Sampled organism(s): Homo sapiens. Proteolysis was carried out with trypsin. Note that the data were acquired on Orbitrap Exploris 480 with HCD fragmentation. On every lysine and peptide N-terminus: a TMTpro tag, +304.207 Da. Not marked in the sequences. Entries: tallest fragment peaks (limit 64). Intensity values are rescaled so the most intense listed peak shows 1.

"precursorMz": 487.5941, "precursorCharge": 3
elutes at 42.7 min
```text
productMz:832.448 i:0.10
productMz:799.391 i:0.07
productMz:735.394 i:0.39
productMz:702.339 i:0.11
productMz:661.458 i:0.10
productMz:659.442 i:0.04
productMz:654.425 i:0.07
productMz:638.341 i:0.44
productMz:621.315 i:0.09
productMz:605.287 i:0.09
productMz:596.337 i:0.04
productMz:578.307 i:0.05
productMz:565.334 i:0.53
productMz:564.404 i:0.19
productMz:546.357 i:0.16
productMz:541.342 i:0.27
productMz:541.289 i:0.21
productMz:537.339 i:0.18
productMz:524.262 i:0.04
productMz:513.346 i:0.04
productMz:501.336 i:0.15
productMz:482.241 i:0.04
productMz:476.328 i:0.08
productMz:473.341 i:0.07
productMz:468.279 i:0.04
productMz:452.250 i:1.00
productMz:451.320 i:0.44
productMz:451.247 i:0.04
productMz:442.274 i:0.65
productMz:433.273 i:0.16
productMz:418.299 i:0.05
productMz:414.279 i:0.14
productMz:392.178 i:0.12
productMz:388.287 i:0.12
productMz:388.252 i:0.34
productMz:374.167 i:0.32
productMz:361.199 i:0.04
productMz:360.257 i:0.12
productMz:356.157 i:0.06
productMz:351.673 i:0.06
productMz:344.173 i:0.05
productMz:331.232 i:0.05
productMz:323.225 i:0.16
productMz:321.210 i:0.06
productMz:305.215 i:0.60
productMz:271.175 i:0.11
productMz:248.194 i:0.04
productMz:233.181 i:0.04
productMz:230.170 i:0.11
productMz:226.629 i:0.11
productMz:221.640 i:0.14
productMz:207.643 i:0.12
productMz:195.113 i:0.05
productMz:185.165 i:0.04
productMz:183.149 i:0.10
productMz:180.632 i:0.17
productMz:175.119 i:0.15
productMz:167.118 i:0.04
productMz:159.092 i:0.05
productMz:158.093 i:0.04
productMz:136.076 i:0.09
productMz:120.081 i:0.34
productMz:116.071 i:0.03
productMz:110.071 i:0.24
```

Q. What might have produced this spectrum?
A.
* M(+15.99)LPPPPM(+15.99)WR (very high, 99%)

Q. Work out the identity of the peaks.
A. y1 +R 175.119; y2 +W 361.199; y4 +PM(+15.99) 605.287; y5 +P 702.339; y5^2+ 351.673; y6 +P 799.391; b1 +M(+15.99) 452.250; b2 +L 565.334; y1-NH3 158.093; y2-NH3 344.173; y4-CH4SO 541.289; y5-CH4SO 638.341; y6-CH4SO 735.394; y7-CH4SO 832.448; b2-CH4SO 501.336; a2 537.339; imm. W 159.092; intact tag 305.215

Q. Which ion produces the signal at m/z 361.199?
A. m/z 361.199, ion y2, the last 2 residues (WR), charge 1+.

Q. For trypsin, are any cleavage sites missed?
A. No missed cleavages.

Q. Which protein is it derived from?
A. RNA-binding protein with serine-rich domain 1 (RNPS1, Q15287), residues 256 to 264.

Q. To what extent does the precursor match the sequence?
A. The m/z calculates to 487.5953, so the error is -2.4 ppm.